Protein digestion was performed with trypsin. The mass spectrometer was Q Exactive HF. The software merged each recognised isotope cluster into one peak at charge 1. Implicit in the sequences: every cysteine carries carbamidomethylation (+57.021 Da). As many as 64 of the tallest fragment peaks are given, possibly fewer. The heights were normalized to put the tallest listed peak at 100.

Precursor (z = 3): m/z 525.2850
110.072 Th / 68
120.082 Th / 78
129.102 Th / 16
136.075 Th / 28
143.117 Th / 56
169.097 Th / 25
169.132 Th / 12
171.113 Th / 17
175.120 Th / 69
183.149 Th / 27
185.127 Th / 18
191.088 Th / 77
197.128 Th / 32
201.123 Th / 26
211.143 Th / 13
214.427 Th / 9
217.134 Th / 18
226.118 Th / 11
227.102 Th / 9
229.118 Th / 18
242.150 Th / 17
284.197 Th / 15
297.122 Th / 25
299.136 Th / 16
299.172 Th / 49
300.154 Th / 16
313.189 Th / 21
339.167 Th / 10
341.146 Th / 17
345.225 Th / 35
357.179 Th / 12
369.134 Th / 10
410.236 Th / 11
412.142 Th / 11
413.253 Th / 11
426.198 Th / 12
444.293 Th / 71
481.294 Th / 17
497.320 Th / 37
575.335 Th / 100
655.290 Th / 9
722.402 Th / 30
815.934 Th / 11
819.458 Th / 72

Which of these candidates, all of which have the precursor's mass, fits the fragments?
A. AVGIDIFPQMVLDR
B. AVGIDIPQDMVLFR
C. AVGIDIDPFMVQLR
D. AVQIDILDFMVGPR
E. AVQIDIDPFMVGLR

Answer: E

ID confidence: confident, 99%
Peak labels: {"120.082": "imm F", "143.117": "a2", "171.113": "b2", "175.120": "y1", "201.123": "ID-CO internal", "229.118": "ID internal", "242.150": "QI internal", "299.172": "b3", "345.225": "y3", "357.179": "QID internal", "410.236": "y7++", "444.293": "y4", "575.335": "y5", "722.402": "y6", "819.458": "y7"}